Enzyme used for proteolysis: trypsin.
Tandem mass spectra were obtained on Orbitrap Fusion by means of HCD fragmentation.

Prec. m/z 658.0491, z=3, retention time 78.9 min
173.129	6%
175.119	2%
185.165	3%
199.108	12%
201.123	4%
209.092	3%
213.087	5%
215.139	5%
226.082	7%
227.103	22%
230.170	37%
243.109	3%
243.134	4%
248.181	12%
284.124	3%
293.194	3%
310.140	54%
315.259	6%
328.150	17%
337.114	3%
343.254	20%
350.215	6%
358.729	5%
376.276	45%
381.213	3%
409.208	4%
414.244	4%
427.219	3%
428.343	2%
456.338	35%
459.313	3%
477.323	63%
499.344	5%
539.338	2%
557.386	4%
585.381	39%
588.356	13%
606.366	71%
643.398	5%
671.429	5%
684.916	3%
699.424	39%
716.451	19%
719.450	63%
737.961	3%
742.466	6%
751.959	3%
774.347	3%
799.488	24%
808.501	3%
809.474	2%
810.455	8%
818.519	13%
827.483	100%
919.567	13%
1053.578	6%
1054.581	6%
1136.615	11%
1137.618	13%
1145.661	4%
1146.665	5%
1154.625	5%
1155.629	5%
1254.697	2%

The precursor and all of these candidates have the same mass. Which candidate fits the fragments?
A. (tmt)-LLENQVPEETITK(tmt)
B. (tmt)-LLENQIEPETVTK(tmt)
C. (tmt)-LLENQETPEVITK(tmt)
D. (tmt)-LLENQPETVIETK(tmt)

D
In terms of matched b and y ions, the counts are 8 for A, 8 for B, 10 for C and 14 for D.

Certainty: almost certain
Interpreted peaks: 173.129 (int TV-CO) | 199.108 (int PE-CO) | 201.123 (int TV) | 209.092 (int PE-H2O) | 215.139 (int LE-CO) | 227.103 (int PE) | 230.170 (whole tag) | 243.109 (int NQ) | 243.134 (int LE) | 310.140 (int PET-H2O) | 315.259 (a1) | 328.150 (int PET) | 343.254 (b1) | 376.276 (y1) | 427.219 (int PETV) | 428.343 (a2) | 456.338 (b2) | 459.313 (y2-H2O) | 477.323 (y2) | 557.386 (a3) | 585.381 (b3) | 588.356 (y3-H2O) | 606.366 (y3) | 671.429 (a4) | 699.424 (b4) | 719.450 (y4) | 799.488 (a5) | 809.474 (b5-H2O) | 810.455 (b5-NH3) | 818.519 (y5) | 827.483 (b5) | 919.567 (y6) | 1053.578 (b7) | 1054.581 (b7+i) | 1136.615 (b8-H2O) | 1137.618 (b8-H2O+i) | 1145.661 (y8) | 1146.665 (y8+i) | 1154.625 (b8) | 1155.629 (b8+i)